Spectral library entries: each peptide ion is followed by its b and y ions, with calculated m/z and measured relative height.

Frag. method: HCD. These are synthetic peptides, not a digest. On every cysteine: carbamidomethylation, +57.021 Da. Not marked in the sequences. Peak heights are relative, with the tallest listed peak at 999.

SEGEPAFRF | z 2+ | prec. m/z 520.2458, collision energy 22
166.086 40 y1
217.082 480 b2
274.103 120 b3
319.176 100 y5²⁺
322.187 30 y2
403.146 480 b4
437.706 30 b8²⁺
476.730 10 y8²⁺
540.293 30 y4
637.346 999 y5
766.388 30 y6
823.410 370 y7

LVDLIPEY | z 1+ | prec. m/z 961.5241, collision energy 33
213.160 100 b2
311.124 50 y2
328.187 999 b3
408.177 569 y3
441.271 460 b4
521.261 40 y4
554.355 30 b5

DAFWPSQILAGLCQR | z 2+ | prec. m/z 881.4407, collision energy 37
175.119 60 y1
187.071 110 b2
303.178 30 y2
334.140 190 b3
463.208 80 y3
520.219 60 b4
576.292 30 y4
633.314 230 y5
704.351 280 y6
817.435 340 y7
930.519 180 y8
1058.578 70 y9
1145.609 150 y10
1242.662 999 y11
1428.742 30 y12

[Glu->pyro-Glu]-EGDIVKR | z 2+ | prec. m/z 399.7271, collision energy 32
169.061 60 b2
175.119 450 y1
258.187 230 y4²⁺
284.088 100 b3
303.214 709 y2
315.700 80 y5²⁺
344.211 80 y6²⁺
397.172 110 b4
402.282 999 y3
515.366 90 y4
630.393 30 y5

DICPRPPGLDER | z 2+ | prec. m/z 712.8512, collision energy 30
175.119 130 y1
304.162 999 y2
389.149 30 b3
518.780 50 y9²⁺
598.796 30 y10²⁺
642.303 80 b5
655.338 490 y11²⁺
783.400 120 y7
1006.514 80 b9
1121.541 749 b10
1250.583 60 b11

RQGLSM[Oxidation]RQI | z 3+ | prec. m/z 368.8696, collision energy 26
132.102 50 y1
171.598 20 b3²⁺
271.656 40 b5²⁺
285.167 120 b2
325.668 50 y5²⁺
342.188 999 b3
382.210 10 y6²⁺
416.262 110 y3
423.224 120 b7²⁺
455.272 340 b4
487.253 150 b8²⁺
542.305 40 b5
563.297 160 y4
650.329 310 y5

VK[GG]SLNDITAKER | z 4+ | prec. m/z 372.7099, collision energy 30
171.610 10 b2²⁺
175.119 170 y1
216.632 20 y3²⁺
252.150 40 y4²⁺
302.674 200 y5²⁺
304.162 120 y2
342.214 60 b2
359.216 160 y6²⁺
416.730 160 y7²⁺
429.246 110 b3
432.257 190 y3
473.751 370 y8²⁺
503.294 390 y4
530.293 60 y9²⁺
542.330 20 b4
573.809 120 y10²⁺
604.341 999 y5
657.357 20 b11²⁺
717.425 250 y6
832.452 140 y7
946.495 160 y8
1059.579 10 y9

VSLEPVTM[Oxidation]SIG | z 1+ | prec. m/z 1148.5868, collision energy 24
423.191 20 y4
429.234 50 b4
524.238 130 y5
526.287 40 b5
625.356 160 b6
720.360 999 y7
726.403 100 b7
849.402 80 y8
873.439 240 b8
960.471 140 b9
962.486 30 y9
1073.555 260 b10